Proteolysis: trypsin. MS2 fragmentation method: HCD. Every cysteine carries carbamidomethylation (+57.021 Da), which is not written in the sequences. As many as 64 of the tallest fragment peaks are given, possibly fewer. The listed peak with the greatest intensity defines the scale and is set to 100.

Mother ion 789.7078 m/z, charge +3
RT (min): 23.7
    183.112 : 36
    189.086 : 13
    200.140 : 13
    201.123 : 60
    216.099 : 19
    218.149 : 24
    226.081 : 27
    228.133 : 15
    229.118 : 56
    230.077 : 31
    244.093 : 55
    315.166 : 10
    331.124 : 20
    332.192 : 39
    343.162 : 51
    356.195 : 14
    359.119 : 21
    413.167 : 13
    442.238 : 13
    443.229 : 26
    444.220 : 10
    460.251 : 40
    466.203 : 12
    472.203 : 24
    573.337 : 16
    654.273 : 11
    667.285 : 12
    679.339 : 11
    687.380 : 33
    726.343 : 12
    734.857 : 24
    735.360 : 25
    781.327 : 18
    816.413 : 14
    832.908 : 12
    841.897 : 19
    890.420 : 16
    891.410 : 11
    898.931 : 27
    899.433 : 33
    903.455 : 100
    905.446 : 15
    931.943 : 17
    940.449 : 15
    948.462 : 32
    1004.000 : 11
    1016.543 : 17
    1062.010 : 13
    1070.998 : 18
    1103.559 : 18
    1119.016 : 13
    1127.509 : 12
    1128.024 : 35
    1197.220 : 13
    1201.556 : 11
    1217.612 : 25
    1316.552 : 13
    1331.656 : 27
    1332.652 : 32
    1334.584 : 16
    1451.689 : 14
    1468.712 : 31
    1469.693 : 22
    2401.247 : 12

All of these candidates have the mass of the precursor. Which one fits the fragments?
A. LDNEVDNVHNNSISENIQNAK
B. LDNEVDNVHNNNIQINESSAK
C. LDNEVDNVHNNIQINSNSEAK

A: LDNEVDNVHNNSISENIQNAK.

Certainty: 99%
Labelled peaks:
* 218.149 = y2
* 332.192 = y3
* 460.251 = y4
* 573.337 = y5
* 687.380 = y6
* 816.413 = y7
* 903.455 = y8
* 1016.543 = y9
* 1103.559 = y10
* 1217.612 = y11
* 1331.656 = y12
* 1468.712 = y13
* 734.857 = y13(2+)
* 898.931 = y16(2+)
* 948.462 = y17(2+)
* 1127.509 = y20(2+)
* 229.118 = b2
* 343.162 = b3
* 472.203 = b4
* 200.140 = y2-H2O
* 442.238 = y4-H2O
* 443.229 = y4-NH3
* 1451.689 = y13-NH3
* 726.343 = y13-NH3(2+)
* 832.908 = y15-NH3(2+)
* 890.420 = y16-NH3(2+)
* 1119.016 = y20-NH3(2+)
* 667.285 = b12-H2O(2+)
* 201.123 = a2
* 315.166 = a3
* 216.099 = internal NE-CO
* 226.081 = internal NE-H2O
* 228.133 = internal NI
* 230.077 = internal DN
* 244.093 = internal NE
* 331.124 = internal SEN
* 356.195 = internal NIQ
* 359.119 = internal DNE
* 466.203 = internal DNVH
* 735.360 = y13(2+) iso1
* 899.433 = y16(2+) iso1
* 1332.652 = y12 iso1